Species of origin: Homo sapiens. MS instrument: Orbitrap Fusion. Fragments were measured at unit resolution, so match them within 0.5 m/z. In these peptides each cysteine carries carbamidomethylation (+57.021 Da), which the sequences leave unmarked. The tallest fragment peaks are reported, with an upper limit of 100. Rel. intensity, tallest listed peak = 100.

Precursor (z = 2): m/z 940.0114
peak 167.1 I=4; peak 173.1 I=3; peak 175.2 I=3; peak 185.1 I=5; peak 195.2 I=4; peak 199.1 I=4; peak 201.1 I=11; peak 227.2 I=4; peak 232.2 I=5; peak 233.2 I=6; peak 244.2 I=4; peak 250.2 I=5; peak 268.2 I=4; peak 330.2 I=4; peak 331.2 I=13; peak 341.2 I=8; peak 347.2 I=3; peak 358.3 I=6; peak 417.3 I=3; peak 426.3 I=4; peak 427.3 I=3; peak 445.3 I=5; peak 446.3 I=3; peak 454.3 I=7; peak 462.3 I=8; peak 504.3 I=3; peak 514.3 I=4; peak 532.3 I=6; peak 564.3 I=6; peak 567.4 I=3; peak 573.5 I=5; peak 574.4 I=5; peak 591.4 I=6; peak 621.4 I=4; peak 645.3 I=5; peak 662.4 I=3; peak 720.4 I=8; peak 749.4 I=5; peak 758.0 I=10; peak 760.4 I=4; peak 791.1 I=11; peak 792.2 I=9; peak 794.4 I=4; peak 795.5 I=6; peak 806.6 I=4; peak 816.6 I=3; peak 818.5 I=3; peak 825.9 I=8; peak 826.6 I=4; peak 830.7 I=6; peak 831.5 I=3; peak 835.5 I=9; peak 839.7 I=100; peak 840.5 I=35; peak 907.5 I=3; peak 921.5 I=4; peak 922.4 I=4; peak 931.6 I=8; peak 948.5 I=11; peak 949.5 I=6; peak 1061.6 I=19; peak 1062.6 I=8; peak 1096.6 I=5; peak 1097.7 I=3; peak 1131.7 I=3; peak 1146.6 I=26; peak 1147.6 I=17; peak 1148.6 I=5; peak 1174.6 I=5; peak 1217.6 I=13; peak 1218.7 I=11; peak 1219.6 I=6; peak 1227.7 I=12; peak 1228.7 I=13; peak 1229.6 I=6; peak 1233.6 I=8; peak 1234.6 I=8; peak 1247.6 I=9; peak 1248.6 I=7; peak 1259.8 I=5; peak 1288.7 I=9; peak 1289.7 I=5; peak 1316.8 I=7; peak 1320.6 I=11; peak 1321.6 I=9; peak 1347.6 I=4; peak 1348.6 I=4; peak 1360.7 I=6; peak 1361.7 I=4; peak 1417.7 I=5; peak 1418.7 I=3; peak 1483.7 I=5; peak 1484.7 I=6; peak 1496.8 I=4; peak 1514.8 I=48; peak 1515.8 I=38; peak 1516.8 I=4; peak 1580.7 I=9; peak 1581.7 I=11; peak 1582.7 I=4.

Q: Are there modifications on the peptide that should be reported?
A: Yes, it carries a heavy SILAC label on K3 and a heavy SILAC label on K16.

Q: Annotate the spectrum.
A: 1514.8 = y(13); 1515.8 = y(13) isotope; 1061.6 = y(9); 948.5 = y(8); 201.1 = a(2); 758.0 = y(13)²⁺; 1288.7 = y(11) or b(11); 835.5 = y(7); 462.3 = y(4) or b(4); 720.4 = y(6); 1062.6 = y(9) isotope; 949.5 = y(8) isotope; 250.2 = y(2)-H2O; 1174.6 = y(10); 1496.8 = y(13)-H2O; 268.2 = y(2); 818.5 = b(7); 1131.7 = a(10); 347.2 = b(3)-H2O

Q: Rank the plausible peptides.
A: DLK[Label:13C(6)15N(2)]PENILLDEEGHIK[Label:13C(6)15N(2)]
P(correct): 99%

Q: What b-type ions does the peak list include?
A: b7.

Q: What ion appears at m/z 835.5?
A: Assignment for m/z 835.5: y(7), i.e. the last 7 residues (DEEGHIK), charge 1+.

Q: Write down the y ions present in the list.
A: y2, y6, y7, y8, y9, y10 and y13.

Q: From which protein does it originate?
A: Ribosomal protein S6 kinase alpha-1 (RPS6KA1, Q15418), residues 187 to 202; it is shared, with other genes numbering 2.